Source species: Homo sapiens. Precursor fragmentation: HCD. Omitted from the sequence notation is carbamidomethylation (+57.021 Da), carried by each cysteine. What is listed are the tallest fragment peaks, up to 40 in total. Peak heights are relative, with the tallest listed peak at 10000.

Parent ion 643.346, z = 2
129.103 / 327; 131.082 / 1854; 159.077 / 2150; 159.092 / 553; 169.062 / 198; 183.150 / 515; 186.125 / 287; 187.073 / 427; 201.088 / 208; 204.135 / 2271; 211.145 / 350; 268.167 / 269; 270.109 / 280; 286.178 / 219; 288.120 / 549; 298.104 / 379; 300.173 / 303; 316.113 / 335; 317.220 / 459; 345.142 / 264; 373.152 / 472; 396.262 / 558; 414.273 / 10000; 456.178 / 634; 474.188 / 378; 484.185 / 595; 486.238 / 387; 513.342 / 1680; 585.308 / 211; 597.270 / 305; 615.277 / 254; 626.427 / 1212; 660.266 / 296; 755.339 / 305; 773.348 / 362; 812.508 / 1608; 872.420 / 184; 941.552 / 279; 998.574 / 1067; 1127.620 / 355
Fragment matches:
129.103 y1-18
131.082 a2
159.077 b2
159.092 imm W
169.062 internal EG-18
183.150 internal PI-28
186.125 y2-18
187.073 internal EG
201.088 internal AE
204.135 y2
211.145 internal PI
268.167 internal PIG
270.109 b3-18
288.120 b3
298.104 internal EGE-18
300.173 internal WL
316.113 internal EGE
317.220 y3
345.142 b4
373.152 internal GEW
396.262 y4-18
414.273 y4
456.178 b5-18
474.188 b5
486.238 internal GEWL
513.342 y5
626.427 y6
660.266 b6
755.339 b7-18
773.348 b7
812.508 y7
872.420 b8
941.552 y8
998.574 y9
1127.620 y10
ID: SAEGEWLVPIGK
Confidence: confident, 99%
Modified residues: none
Molecular formula: C59H92N14O18
Explained intensity: 95%